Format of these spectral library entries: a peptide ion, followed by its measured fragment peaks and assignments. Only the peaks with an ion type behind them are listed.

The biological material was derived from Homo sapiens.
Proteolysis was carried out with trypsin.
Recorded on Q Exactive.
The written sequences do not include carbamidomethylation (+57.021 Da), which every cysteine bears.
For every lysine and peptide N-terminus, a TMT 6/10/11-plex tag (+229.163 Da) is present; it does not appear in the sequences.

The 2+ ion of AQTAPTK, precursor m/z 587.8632
101.0709	3	imm. Q
230.1700	100	tag ion
273.2121	20	a1
301.2068	30	b1
376.2755	31	y1
401.2712	10	a2
429.2656	34	b2
477.3236	7	y2
502.3182	15	a3
512.3028	5	b3-H2O
530.3135	41	b3
556.3681	3	y3-H2O
573.3556	15	a4
574.3760	69	y3
579.3482	2	p-NH3^2+
583.3416	6	b4-H2O
584.3245	3	b4-NH3
601.3507	37	b4
645.4122	23	y4
746.4604	13	y5
799.4531	4	b6
857.4908	5	y6-NH3
874.5176	8	y6
Certainty: 99%

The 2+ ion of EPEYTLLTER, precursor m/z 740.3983
136.0749	21	imm. Y
175.1189	44	y1
227.1026	19	int(PE)
230.1702	73	tag ion
293.1133	12	int(EY)
331.2180	58	a1
359.2126	62	b1
390.1660	11	int(PEY)
585.3070	23	b3
748.3702	25	b4
849.4208	41	b5
895.4886	25	y7
962.5040	38	b6
1121.5868	100	y9
Certainty: 99%

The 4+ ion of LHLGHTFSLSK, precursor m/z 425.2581
110.0714	78	imm. H
120.0808	54	imm. F
167.0924	24	int(GH-CO)
195.0874	9	int(GH)
221.1030	6	int(HT-H2O)
223.1540	2	y2-H2O^2+
230.1699	48	tag ion
239.1137	4	int(HT)
278.1246	5	int(GHT-H2O)
296.1349	3	int(GHT)
308.1717	4	int(HLG)
315.2592	16	a1
343.2539	37	b1
376.2754	55	y1
445.2972	3	y2-H2O
452.3177	28	a2
462.3044	5	b2-H2O
463.3076	100	y2
480.3126	68	b2
558.3799	2	y3-H2O
565.4022	9	a3
576.3917	10	y3
593.3967	34	b3
645.4113	3	y4-H2O
650.4183	66	b4
663.4229	12	y4
759.4821	83	a5
787.4767	29	b5
860.5301	11	a6
870.5143	41	b6-H2O
888.5247	11	b6
1007.5979	5	a7
1035.5930	2	b7
1104.6141	3	b8-H2O
Certainty: 99%

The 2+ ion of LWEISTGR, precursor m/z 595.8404
112.0871	7	imm. R-NH3
158.0926	25	y1-NH3
175.1190	75	y1
215.1141	10	y2-NH3
230.1704	100	tag ion
232.1405	5	y2
315.2595	19	a1
316.1618	5	y3-NH3
333.1880	4	y3
343.2545	26	b1
403.1939	5	y4-NH3
420.2200	8	y4
429.2139	5	int(WEI)
501.3393	4	a2
529.3331	13	b2
533.3044	20	y5
630.3808	7	a3
658.3766	48	b3
662.3478	9	y6
743.4667	4	a4
771.4606	15	b4
840.4838	7	b5-H2O
848.4271	28	y7
858.4928	9	b5
Certainty: 99%